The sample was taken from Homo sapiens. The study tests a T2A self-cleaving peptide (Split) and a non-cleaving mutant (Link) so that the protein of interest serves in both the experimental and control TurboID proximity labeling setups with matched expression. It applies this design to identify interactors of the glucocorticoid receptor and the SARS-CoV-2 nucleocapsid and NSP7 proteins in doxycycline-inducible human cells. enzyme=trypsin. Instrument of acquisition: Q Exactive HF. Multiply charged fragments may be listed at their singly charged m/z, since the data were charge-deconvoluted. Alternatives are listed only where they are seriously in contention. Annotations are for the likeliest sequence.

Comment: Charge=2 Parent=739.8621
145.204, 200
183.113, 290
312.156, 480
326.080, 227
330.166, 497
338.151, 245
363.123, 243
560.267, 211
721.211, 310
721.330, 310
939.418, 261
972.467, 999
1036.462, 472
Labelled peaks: b3 330.166 | b3-H2O 312.156 | y9 1036.462 | b2-H2O 183.113 | y8 939.418
Assignment: ISELPDNM(ox)LSTSR - very likely
Monoisotopic mass: 1477.7083 Da; Error: +0.9 ppm; Share of listed intensity explained: 42%; Cleavages seen: 3 of 12; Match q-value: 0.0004; Protein match: MAX gene-associated protein (MGA, Q8IWI9); Residues: 483-495; Organism: Homo sapiens; Precursor neutral mass: 1477.710 Da